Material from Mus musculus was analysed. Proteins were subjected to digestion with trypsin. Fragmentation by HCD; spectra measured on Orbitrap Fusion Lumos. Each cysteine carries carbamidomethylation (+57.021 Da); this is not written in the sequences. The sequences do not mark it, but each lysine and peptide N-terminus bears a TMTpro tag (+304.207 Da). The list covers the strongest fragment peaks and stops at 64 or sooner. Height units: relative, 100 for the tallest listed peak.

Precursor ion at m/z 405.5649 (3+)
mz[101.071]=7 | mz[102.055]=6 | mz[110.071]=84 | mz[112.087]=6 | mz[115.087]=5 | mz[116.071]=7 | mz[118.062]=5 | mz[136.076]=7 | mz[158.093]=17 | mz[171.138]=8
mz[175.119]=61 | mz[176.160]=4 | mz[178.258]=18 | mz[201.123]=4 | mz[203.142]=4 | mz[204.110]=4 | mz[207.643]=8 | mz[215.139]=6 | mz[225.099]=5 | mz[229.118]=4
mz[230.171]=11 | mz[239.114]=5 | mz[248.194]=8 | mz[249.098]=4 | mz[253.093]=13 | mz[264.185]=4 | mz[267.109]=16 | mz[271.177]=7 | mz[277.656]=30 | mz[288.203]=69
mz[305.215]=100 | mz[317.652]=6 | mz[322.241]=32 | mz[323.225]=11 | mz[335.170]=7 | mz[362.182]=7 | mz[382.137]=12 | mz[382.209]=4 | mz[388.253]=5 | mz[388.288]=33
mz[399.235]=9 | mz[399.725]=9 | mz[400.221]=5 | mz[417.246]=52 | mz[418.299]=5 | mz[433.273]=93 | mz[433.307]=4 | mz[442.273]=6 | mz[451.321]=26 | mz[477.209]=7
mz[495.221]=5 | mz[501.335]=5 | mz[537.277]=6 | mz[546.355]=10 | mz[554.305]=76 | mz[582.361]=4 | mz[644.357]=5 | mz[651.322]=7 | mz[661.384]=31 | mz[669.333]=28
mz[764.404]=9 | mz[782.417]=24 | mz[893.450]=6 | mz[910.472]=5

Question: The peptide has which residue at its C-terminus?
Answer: Arginine, symbol R.

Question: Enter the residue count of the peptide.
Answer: Length: 7 residues.

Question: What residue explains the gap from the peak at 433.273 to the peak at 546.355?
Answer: A residue mass of 113.084, that of leucine or isoleucine (L/I), matches the observed gap of 113.082.

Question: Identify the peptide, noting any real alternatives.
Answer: QLDHELR
Probability: 99%

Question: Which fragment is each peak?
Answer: Imm-Q = 101.071 | Imm-E = 102.055 | Imm-H = 110.071 | Imm-R-17 = 112.087 | y1-17 = 158.093 | y1 = 175.119 | internal LD-28 = 201.123 | internal DH-28 = 225.099 | internal LD = 229.118 | internal HE-28 = 239.114 | internal HE-18 = 249.098 | internal DH = 253.093 | internal HE = 267.109 | y2-17 = 271.177 | y4^2 = 277.656 | y2 = 288.203 | whole tag = 305.215 | y5^2 = 335.170 | internal DHE = 382.137 | y3-18 = 399.235 | b4^2 = 399.725 | y3-17 = 400.221 | y3 = 417.246 | b1 = 433.273 | internal LDHE = 495.221 | y4-17 = 537.277 | b2 = 546.355 | y4 = 554.305 | b3-17 = 644.357 | y5-18 = 651.322 | b3 = 661.384 | y5 = 669.333 | y6-18 = 764.404 | y6 = 782.417

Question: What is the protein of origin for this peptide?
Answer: [F-actin]-monooxygenase MICAL1 (Mical1, Q8VDP3), residues 993 to 999.

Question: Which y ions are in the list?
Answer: y1, y2, y3, y4, y5 and y6.